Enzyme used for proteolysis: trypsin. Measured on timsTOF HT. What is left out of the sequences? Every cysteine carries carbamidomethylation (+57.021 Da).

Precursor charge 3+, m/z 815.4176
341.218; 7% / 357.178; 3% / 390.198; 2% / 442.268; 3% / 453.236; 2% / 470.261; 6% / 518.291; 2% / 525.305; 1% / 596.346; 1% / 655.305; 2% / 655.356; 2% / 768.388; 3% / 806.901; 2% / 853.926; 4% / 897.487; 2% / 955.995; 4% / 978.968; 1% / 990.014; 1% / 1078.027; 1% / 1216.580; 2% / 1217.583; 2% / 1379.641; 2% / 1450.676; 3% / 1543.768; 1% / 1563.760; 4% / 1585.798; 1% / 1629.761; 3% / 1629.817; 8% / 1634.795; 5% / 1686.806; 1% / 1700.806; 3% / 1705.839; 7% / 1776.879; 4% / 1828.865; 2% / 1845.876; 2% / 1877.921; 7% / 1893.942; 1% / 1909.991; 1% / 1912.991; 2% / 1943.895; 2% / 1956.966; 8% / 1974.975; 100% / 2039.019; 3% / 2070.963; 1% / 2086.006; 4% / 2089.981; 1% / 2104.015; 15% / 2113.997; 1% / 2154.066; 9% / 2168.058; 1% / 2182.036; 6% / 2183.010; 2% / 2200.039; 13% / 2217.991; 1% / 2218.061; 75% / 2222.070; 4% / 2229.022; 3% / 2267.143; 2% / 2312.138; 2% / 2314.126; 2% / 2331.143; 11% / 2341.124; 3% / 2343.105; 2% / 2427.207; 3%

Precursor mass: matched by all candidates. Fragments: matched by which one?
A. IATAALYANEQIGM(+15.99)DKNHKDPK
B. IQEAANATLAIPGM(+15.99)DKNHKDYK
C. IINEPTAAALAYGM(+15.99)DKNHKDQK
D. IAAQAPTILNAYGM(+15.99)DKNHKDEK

The peptide is IINEPTAAALAYGM(+15.99)DKNHKDQK (C). How many b and y ions does each candidate match? 3 for A, 1 for B, 18 for C and 1 for D.

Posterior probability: 0.99
Annotated peaks: 341.218 -> b3; 357.178 -> int INE; 390.198 -> y3; 442.268 -> a4; 453.236 -> b4-17; 470.261 -> b4; 518.291 -> y4; 525.305 -> int PTAAAL; 655.356 -> y5; 897.487 -> y7; 1216.580 -> y10; 1217.583 -> y10 13C; 1379.641 -> y11; 1450.676 -> y12; 1563.760 -> y13; 1634.795 -> y14; 1705.839 -> y15; 1776.879 -> y16; 1877.921 -> y17; 1956.966 -> y18-18; 1974.975 -> y18; 2086.006 -> y19-18; 2104.015 -> y19; 2154.066 -> y20-64; 2200.039 -> y20-18; 2218.061 -> y20; 2267.143 -> y21-64; 2314.126 -> y21-17; 2331.143 -> y21